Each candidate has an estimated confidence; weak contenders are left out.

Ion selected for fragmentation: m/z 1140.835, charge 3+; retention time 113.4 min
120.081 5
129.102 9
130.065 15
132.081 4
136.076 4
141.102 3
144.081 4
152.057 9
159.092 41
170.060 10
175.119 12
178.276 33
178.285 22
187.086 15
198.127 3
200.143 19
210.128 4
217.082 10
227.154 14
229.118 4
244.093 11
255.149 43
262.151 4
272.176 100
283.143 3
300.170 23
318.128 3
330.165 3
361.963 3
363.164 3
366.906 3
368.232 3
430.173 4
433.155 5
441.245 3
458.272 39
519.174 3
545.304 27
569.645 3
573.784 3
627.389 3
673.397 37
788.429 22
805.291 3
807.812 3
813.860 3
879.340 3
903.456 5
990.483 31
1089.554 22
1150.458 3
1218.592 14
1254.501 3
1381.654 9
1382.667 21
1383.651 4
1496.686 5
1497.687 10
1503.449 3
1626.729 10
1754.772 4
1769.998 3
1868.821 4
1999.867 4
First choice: WILDTDTFNEWMNEEDYEVSDDKSPVSR
Estimated probability: 0.99
Theoretical neutral mass: 3419.4776 Da | Share of listed intensity explained: 62% | Cleavages seen: 16 of 27 | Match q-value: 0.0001 | Organism: Mus musculus | Neutral mass: 3419.483 Da | Order not shown by the fragments: W1-I2, L3-W11, P25-V26
Fragment ions: y1 at 175.119, y2 at 262.151, y4 at 458.272, y5 at 545.304, y6 at 673.397, y7 at 788.429, y8 at 903.456, y9 at 990.483, y10 at 1089.554, y11 at 1218.592, y12 at 1381.654, y13 at 1496.686, y15 at 1754.772, y16 at 1868.821, y17 at 1999.867, b2 at 300.170, y4-NH3 at 441.245, a2 at 272.176, internal-DT at 217.082, internal-LD at 229.118, internal-NE at 244.093, internal-WM at 318.128, internal-LDT at 330.165, internal-TFN at 363.164, internal-NEW at 430.173, internal-DTDT at 433.155, immonium F at 120.081, immonium Y at 136.076, immonium W at 159.092, y13 isotope at 1497.687

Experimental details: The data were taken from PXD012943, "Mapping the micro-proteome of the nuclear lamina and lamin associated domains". Derived from Mus musculus. Nuclei isolated, lysed in urea, trypsin digested, biotinylated peptides enriched with anti-biotin antibody (BioSITe), C18 desalted; nanoLC-MS/MS on Orbitrap Fusion Lumos, 95 min gradient, HCD. The sample was digested using trypsin. The data were collected using HCD fragmentation.